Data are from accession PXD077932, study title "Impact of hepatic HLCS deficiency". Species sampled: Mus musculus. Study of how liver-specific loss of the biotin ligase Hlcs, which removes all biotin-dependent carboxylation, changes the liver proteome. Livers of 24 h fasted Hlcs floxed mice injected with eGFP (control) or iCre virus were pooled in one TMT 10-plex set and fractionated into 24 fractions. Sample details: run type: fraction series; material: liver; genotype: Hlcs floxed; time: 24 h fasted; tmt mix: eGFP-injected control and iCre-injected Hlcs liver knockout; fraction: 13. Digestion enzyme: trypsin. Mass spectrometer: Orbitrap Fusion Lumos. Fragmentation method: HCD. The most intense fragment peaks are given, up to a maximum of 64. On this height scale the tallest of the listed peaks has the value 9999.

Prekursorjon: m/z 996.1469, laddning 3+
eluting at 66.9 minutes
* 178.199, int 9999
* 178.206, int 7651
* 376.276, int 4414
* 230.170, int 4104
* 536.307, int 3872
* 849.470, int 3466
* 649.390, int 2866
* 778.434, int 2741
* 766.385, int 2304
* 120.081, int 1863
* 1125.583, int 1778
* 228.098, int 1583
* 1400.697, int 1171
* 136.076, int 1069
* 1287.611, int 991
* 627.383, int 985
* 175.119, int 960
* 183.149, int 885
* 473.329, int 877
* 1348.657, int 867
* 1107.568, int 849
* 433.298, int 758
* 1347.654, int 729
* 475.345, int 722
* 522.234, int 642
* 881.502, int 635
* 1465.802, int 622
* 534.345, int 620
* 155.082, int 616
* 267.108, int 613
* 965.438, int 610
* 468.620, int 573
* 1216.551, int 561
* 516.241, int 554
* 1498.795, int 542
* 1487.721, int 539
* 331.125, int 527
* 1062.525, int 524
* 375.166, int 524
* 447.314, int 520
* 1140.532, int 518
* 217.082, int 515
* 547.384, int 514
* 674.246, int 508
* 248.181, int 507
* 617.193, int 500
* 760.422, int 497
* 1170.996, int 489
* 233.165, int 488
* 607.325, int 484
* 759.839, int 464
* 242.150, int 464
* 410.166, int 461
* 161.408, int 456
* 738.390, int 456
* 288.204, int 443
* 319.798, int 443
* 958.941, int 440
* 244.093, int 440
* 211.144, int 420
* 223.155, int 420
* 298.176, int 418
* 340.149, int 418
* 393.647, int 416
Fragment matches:
y_1	376.28
y_2	536.31
y_3	649.39
y_4	778.43
y_5	849.47
y_7	1125.58
b_6	516.24
b_8	766.39
b_13	1287.61
b_14	1400.70
b_15	1487.72
y_4-H2O	760.42
y_7-H2O	1107.57
b_3-H2O	228.10
a_8	738.39
internal SEN	331.13
internal PGYG	375.17
internal PGYGF	522.23
F immonium	120.08
Y immonium	136.08
intact tag	230.17
Likeliest peptide: SSAAQAIHPGYGFLSENMEFAELC[Carbamidomethyl]K[TMT6plex]
Estimated confidence: near certain
PTMs: carbamidomethylation on C24 and a TMT 6/10/11-plex tag on K25
Elemental formula: C129[13C]4H201N32[15N]O41S2
Theoretical neutral mass: 2985.4204 Da
Precursor mass error: -0.5 ppm
Matched intensity: 47%
Bonds covered: 11 of 24
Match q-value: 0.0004
Protein match: Methylcrotonoyl-CoA carboxylase subunit alpha, mitochondrial (Mccc1, Q99MR8)
Taxon: Mus musculus
Observed mass: 2985.419 Da